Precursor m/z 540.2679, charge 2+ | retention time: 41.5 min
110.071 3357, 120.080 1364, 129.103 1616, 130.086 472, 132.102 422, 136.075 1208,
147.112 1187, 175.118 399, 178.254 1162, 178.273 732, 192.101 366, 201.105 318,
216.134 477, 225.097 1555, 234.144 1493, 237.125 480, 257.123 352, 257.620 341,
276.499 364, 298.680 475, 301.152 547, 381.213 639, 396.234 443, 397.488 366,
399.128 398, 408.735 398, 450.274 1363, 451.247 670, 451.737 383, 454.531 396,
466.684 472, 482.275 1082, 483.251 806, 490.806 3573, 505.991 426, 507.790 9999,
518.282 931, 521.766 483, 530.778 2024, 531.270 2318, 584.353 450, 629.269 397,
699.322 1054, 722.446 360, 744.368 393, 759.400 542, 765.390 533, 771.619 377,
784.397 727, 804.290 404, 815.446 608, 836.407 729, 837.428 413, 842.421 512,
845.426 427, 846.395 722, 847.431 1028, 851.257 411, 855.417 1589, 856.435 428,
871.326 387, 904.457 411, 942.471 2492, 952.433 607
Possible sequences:
1. HSAFGQAFSK [confident]
Mods: none
Chemical formula: C49H70N14O14
Precursor error: +1.5 ppm
Bond coverage: 6 of 9
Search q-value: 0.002
Neutral mass: 1078.521 Da
Order not shown by the fragments: F4-A7
Fragment ions:
  147.112 y1
  234.144 y2
  381.213 y3
  784.397 y7
  942.471 y9
  225.097 b2
  699.322 b7
  846.395 b8
  129.103 y1-18
  130.086 y1-17
  216.134 y2-18
  837.428 y8-18
  531.270 precursor-18^2
  257.123 internal-GQA
  110.071 immonium H
  120.080 immonium F

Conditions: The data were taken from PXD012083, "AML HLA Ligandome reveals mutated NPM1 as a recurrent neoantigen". The sample analysed here came from Homo sapiens. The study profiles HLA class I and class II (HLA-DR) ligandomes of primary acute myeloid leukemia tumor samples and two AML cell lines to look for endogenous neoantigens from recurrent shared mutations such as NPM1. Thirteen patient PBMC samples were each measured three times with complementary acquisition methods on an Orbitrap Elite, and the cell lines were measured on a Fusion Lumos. Conditions of this sample: clinical group: acute myeloid leukemia; extract: HLA-bound peptides (immunoprecipitation). Proteolytic digestion was not part of the sample preparation. Fragmentation by HCD.